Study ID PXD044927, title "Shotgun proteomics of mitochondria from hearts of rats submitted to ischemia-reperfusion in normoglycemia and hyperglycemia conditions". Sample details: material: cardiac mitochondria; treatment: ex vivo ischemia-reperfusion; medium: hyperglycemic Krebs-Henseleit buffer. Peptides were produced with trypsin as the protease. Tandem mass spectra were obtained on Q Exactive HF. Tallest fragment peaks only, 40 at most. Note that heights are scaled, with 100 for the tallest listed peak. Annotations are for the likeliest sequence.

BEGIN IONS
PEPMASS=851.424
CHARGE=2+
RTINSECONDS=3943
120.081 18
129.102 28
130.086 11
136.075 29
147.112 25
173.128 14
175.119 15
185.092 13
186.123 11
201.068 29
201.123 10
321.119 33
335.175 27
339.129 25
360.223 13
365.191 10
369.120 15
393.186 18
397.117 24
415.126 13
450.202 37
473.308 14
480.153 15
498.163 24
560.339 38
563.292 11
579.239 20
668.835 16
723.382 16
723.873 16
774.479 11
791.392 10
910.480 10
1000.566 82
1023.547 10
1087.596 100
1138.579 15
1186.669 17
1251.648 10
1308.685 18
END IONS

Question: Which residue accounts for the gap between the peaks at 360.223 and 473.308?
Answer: The gap amounts to 113.085; the matching residue is leucine or isoleucine (L/I) at residue mass 113.084.

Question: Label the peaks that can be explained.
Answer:
1087.596 y10
1000.566 y9
560.339 y5
129.102 y1-H2O
147.112 y1
397.117 b3-H2O
498.163 b4-H2O
1186.669 y11
173.128 TV-CO internal
473.308 y4
415.126 b3
360.223 y3
185.092 SP internal
130.086 y1-NH3
201.123 TV internal

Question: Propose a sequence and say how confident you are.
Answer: EGC(+125.05)TVSPETISLNVK
Confidence in the match: secure, 99%
Also possible: n/a

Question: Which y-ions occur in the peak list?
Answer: y1, y3, y4, y5, y9, y10 and y11.

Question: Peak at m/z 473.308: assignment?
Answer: The peak at m/z 473.308 comes from y4, that is, the last 4 residues (LNVK), charge 1+.

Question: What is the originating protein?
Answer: Dynamin-like GTPase OPA1, mitochondrial (Opa1, Q2TA68), residues 373 to 387.